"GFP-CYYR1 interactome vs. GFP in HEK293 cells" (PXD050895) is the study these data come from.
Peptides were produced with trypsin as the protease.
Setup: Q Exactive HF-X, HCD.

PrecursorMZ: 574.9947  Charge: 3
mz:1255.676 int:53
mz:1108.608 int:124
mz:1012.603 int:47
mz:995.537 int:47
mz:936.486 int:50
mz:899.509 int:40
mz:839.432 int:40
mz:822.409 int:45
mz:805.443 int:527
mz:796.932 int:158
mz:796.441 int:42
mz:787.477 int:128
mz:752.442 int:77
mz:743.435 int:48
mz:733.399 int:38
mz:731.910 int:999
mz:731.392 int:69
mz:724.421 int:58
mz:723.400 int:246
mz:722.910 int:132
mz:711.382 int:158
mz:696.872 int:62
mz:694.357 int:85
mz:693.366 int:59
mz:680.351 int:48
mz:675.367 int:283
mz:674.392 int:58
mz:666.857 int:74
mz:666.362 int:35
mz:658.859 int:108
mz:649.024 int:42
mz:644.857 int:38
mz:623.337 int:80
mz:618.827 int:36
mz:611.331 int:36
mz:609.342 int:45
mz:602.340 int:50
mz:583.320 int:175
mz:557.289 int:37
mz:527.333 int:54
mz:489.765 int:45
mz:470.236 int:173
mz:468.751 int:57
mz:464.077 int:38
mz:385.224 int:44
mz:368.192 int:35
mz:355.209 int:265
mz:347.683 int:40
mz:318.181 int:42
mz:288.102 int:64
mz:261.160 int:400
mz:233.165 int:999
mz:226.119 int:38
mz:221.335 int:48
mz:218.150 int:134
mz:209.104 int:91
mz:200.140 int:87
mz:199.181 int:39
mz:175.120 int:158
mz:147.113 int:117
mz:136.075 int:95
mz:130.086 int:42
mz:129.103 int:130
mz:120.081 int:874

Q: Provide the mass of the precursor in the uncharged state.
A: The neutral mass is 1721.962 Da, from (m/z − 1.00728) × 3.

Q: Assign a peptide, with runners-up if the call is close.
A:
- LFIIRGSPQQIDHAK (0.99)

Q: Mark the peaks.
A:
- Imm-F, 120.081
- y1-H2O, 129.103
- y1-NH3, 130.086
- y1, 147.113
- y2-H2O, 200.140
- internal HA, 209.104
- y2, 218.150
- internal PQ, 226.119
- a2, 233.165
- b2, 261.160
- y6-NH3^2, 347.683
- y3, 355.209
- y8^2, 468.751
- y4, 470.236
- y5, 583.320
- y11^2, 618.827
- y12-H2O^2, 666.362
- y12-NH3^2, 666.857
- y12^2, 675.367
- y6-H2O, 693.366
- y6-NH3, 694.357
- y6, 711.382
- y13-H2O^2, 722.910
- y13-NH3^2, 723.400
- y13^2, 731.910
- b7, 787.477
- y14-H2O^2, 796.441
- y14-NH3^2, 796.932
- y14^2, 805.443
- y7-NH3, 822.409
- y7, 839.432
- y8, 936.486
- b9, 1012.603

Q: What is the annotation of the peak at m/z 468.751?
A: The identity of the m/z 468.751 peak is y8^2: the last 8 residues (PQQIDHAK), charge 2+.

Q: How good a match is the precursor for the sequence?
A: The theoretical value, m/z 574.9932, yields a relative error of +2.7 ppm.

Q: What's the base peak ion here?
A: For m/z 233.165, the assignment is a2: the first 2 residues (LF), charge 1+, minus CO.